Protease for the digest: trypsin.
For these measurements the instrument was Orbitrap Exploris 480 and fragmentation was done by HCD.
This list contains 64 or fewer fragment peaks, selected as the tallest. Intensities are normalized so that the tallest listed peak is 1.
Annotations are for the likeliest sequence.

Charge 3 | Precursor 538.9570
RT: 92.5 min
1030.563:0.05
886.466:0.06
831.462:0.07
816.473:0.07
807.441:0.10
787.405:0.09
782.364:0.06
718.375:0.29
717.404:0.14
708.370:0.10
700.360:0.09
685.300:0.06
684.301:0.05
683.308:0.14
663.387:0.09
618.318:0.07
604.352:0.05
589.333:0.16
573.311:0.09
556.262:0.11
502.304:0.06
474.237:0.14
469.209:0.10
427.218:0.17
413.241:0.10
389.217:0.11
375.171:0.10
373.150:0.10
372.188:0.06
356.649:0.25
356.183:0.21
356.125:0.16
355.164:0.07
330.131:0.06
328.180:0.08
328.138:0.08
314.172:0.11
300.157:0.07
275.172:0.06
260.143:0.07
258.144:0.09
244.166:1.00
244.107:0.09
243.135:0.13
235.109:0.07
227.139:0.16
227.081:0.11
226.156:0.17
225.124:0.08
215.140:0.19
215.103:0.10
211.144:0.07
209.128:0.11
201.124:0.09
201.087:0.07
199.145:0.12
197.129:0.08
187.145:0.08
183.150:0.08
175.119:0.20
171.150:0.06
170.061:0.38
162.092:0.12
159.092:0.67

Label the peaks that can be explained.
244.166: y2 +PK; 618.318: y5 +MKD; 717.404: y6 +V; 816.473: y7 +V; 1030.563: y9 +DV; 244.107: b2 +WG; 373.150: b3 +E; 226.156: y2-H2O; 227.139: y2-NH3; 700.360: y6-NH3; 300.157: int(GEI); 314.172: int(VDV); 375.171: int(MKD); 413.241: int(VDVV); 474.237: int(VMKD); 159.092: Imm-W

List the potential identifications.
WGEIVDVVVMKDPK - almost certain

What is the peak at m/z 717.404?
The signal at m/z 717.404 corresponds to y6, namely the last 6 residues (VMKDPK), charge 1+.

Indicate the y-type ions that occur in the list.
y2, y5, y6, y7 and y9.